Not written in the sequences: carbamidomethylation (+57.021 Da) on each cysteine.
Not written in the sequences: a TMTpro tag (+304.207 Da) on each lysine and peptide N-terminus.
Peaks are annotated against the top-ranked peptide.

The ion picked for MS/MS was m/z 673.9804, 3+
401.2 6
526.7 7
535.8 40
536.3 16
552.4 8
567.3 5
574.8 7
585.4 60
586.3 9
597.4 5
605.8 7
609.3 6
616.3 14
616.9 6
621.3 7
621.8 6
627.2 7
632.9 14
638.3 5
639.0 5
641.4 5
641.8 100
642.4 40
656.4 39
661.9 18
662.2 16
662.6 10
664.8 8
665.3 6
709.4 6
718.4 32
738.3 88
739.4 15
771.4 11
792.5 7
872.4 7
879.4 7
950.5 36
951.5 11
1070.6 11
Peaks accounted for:
ion	m/z
y3 +PER	401.2
y5 +PS	585.4
y6 +A	656.4
y7 +D	771.4
y8 +T	872.4
y10 +PT	1070.6
y10++	535.8
y12++ +PD	641.8
b2 +SC	552.4
b3 +G	609.3
b4 +E	738.3
b6 +PD	950.5
b8++ +PT	574.8
b11++ +TDA	718.4
y5-H2O	567.3
y6-H2O	638.3
y10-H2O++	526.7
y12-H2O++	632.9
b9-H2O++	616.3
b11-H2O++	709.4
y5 isotope	586.3
b4 isotope	739.4
b6 isotope	951.5
Putative IDs:
- SCGEPDPTTDAPSPER [confident, 99%]
Molecular formula: C76[13C]7H131N21[15N]2O33S | Error: +0.9 ppm | Backbone bonds with an ion: 9 of 15 | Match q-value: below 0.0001 | Species: Streptomyces formicae | Residues whose order the peaks leave open: S1-C2, P5-D6, P7-T8, P12-S13, P14-R16

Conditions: Sample species: Streptomyces formicae. The protease used was trypsin. Precursors were fragmented using CID; instrument: Orbitrap Eclipse. Low-resolution MS/MS; allow 0.5 m/z on fragment masses.